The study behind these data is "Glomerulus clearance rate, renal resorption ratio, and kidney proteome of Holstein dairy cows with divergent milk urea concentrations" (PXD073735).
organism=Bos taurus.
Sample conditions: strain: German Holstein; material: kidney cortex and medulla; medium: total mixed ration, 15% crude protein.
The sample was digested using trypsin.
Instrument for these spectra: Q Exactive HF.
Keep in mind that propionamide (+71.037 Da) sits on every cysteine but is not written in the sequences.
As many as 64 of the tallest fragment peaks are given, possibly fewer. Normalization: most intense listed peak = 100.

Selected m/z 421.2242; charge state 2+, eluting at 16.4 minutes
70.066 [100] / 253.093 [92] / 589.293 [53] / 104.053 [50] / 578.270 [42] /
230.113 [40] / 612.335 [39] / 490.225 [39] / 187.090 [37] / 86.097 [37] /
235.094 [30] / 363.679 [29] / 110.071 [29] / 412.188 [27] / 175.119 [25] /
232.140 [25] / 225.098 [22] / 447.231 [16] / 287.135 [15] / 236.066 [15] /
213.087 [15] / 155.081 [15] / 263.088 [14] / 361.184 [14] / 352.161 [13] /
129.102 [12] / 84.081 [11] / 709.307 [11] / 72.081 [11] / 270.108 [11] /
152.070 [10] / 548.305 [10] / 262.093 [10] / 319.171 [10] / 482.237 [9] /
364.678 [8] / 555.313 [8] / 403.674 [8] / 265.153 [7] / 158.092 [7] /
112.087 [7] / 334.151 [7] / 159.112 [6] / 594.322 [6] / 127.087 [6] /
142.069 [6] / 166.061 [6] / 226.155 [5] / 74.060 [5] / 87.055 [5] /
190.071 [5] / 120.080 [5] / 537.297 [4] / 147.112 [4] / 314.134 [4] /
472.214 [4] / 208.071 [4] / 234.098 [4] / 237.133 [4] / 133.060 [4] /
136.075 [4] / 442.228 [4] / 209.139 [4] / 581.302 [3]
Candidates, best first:
1. KPDTLGPN, probability 98%
Elemental formula: C36H60N10O13; Intensity explained: 29%; Backbone bonds with an ion: 5 of 7; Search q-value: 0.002; Termini: one end was not made by the enzyme; Order taken from the database: K1-P2, D3-T4
Annotated peaks: 70.066 P immonium; 230.113 y2; 612.335 b6; 86.097 L/I immonium; 287.135 y3; 213.087 y2-NH3; 84.081 K-NH3 immonium; 270.108 y3-NH3; 555.313 b5; 594.322 b6-H2O; 226.155 b2; 74.060 T immonium; 87.055 N immonium; 537.297 b5-H2O; 314.134 PDT internal; 133.060 y1; 442.228 b4